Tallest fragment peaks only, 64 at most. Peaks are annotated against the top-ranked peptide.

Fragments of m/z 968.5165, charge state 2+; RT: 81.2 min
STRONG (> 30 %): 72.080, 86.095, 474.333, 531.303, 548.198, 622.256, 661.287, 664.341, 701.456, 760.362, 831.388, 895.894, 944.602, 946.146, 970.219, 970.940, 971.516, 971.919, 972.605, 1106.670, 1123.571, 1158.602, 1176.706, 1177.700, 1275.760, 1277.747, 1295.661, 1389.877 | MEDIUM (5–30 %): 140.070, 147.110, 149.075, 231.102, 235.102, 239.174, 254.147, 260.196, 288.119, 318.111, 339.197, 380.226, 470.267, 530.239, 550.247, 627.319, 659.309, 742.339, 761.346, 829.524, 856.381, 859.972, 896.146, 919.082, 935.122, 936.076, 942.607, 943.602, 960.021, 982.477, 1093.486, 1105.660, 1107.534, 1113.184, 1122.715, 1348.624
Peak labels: 147.110: y1 +K; 260.196: y2 +I; 701.456: y7; 829.524: y8 +Q; 942.607: y9 +L; 1105.660: y10 +Y; 1176.706: y11 +A; 1275.760: y12 +V; 548.198: b5; 661.287: b6 +L; 760.362: b7 +V; 831.388: b8 +A; 1107.534: b10 +YL; 742.339: b7-H2O; 960.021: p-NH3++; 318.111: int(MDA); 72.080: Imm-V; 86.095: Imm-L/I; 943.602: y9 isotope; 1177.700: y11 isotope
Candidate: TEMDALVAYLQVLGTAIK
ID confidence: 60%
Lower-ranked matches: TEMDAIVAYLQGLGTIIK 10%; TEMDALVAYLQGLGTIIK 10%; TEMDALVAYLQGLGTLIK 10%
Observed mass: 1935.018 Da

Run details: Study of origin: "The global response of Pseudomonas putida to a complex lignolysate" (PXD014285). Organism: Pseudomonas putida KT2440. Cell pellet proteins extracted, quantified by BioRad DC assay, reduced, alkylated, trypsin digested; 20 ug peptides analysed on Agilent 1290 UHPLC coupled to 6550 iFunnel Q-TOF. Sample conditions: strain: KT2440; material: cell pellet; time: 10 hours. Cleavage enzyme: trypsin. Run on 6550 iFunnel Q-TOF LC/MS.